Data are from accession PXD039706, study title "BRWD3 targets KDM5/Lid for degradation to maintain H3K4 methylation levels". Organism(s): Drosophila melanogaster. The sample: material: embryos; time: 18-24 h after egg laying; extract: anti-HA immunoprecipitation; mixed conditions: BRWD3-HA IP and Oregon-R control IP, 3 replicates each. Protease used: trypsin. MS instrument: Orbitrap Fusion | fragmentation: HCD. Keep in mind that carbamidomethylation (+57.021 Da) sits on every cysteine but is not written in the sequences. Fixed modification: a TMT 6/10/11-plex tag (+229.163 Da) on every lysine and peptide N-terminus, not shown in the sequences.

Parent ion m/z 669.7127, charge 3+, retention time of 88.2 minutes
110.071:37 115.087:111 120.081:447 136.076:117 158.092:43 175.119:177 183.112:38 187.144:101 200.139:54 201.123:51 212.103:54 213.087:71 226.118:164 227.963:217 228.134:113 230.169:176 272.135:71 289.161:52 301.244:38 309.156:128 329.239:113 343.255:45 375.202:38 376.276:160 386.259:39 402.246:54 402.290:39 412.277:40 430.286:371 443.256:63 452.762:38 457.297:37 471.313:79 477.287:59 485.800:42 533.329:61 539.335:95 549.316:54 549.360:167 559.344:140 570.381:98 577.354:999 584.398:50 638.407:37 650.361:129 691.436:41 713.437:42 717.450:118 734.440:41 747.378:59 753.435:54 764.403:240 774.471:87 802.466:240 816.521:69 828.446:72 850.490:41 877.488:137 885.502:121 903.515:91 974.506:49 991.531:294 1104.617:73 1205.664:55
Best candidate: VTFPQTLNLNTFINR
Match confidence: firm, 99%
PTMs: only the fixed ones
Elemental formula: C89[13C]4H148N23[15N]O25
Calculated monoisotopic mass: 2006.1152 Da
Precursor mass error: +0.5 ppm
Organism: Drosophila melanogaster
Observed mass: 2006.116 Da
Order not fixed by the main ion series: P4-Q5
Ions assigned:
110.071 37 none
115.087 111 none
120.081 447 immonium F
136.076 117 none
158.092 43 y1-NH3
175.119 177 y1
183.112 38 none
187.144 101 none
200.139 54 internal LN-CO
201.123 51 none
212.103 54 none
213.087 71 none
226.118 164 internal PQ
227.963 217 none
228.134 113 internal LN
230.169 176 intact tag
272.135 71 y2-NH3
289.161 52 y2
301.244 38 a1
309.156 128 none
329.239 113 b1
343.255 45 none
375.202 38 internal FIN
376.276 160 none
386.259 39 none
402.246 54 y3
402.290 39 a2
412.277 40 b2-H2O
430.286 371 b2
443.256 63 none
452.762 38 none
457.297 37 none
471.313 79 none
477.287 59 none
485.800 42 none
533.329 61 none
539.335 95 none
549.316 54 y4
549.360 167 a3
559.344 140 b3-H2O
570.381 98 none
577.354 999 b3
584.398 50 none
638.407 37 none
650.361 129 y5
691.436 41 none
713.437 42 none
717.450 118 none
734.440 41 none
747.378 59 y6-NH3
753.435 54 none
764.403 240 y6
774.471 87 a5
802.466 240 b5
816.521 69 none
828.446 72 none
850.490 41 none
877.488 137 y7
885.502 121 b6-H2O
903.515 91 b6
974.506 49 y8-NH3
991.531 294 y8
1104.617 73 y9
1205.664 55 y10